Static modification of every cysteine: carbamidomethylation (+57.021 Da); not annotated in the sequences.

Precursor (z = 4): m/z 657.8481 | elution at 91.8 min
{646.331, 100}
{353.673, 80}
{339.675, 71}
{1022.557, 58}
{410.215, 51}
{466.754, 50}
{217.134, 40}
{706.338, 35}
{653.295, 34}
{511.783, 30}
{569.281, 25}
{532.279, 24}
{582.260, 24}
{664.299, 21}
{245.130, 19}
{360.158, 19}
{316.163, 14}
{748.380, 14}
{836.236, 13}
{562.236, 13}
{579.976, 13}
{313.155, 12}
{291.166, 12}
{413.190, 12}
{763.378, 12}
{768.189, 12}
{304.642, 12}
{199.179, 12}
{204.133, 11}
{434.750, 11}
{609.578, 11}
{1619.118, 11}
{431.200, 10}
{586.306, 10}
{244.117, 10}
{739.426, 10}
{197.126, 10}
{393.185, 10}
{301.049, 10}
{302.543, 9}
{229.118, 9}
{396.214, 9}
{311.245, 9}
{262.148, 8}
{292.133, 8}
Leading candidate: REPWHLLMLDMALPGTHGVDVLK - very likely
Modified residues: none
Explained intensity: 56%
Bond coverage: 8 of 22
Taxon: Nitrospira moscoviensis
Observed mass: 2627.363 Da
Order not shown by the fragments: R1-W4, L9-D10, M11-L13, P14-G15, T16-K23
Labelled peaks:
{646.331, 100} (b(10)++)
{353.673, 80} (b(5)++)
{339.675, 71} (n/a)
{1022.557, 58} (y(10))
{410.215, 51} (b(6)++)
{466.754, 50} (b(7)++)
{217.134, 40} (int(LM-CO))
{706.338, 35} (b(5))
{653.295, 34} (n/a)
{511.783, 30} (y(10)++)
{569.281, 25} (b(4))
{532.279, 24} (b(8)++)
{582.260, 24} (n/a)
{664.299, 21} (n/a)
{245.130, 19} (int(LM))
{360.158, 19} (int(MLD))
{316.163, 14} (n/a)
{748.380, 14} (n/a)
{836.236, 13} (n/a)
{562.236, 13} (n/a)
{579.976, 13} (n/a)
{313.155, 12} (n/a)
{291.166, 12} (n/a)
{413.190, 12} (n/a)
{763.378, 12} (n/a)
{768.189, 12} (n/a)
{304.642, 12} (n/a)
{199.179, 12} (n/a)
{204.133, 11} (n/a)
{434.750, 11} (y(8)++)
{609.578, 11} (n/a)
{1619.118, 11} (n/a)
{431.200, 10} (n/a)
{586.306, 10} (n/a)
{244.117, 10} (n/a)
{739.426, 10} (n/a)
{197.126, 10} (n/a)
{393.185, 10} (int(PGTH))
{301.049, 10} (n/a)
{302.543, 9} (n/a)
{229.118, 9} (int(LD))
{396.214, 9} (n/a)
{311.245, 9} (n/a)
{262.148, 8} (n/a)
{292.133, 8} (n/a)

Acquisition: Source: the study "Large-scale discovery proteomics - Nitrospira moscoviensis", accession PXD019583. Organism(s): Nitrospira moscoviensis. Sample conditions: run type: fraction series; strain: M-1; genome: NZ_CP011801.1; material: cells; medium: NOB mineral salts medium with nitrite; setting: membrane bioreactor, steady state; extract: soluble protein fraction, high pH reversed-phase fractionated; fraction: high pH fraction 8. Cleavage enzyme: trypsin. The measurements were made on Q Exactive.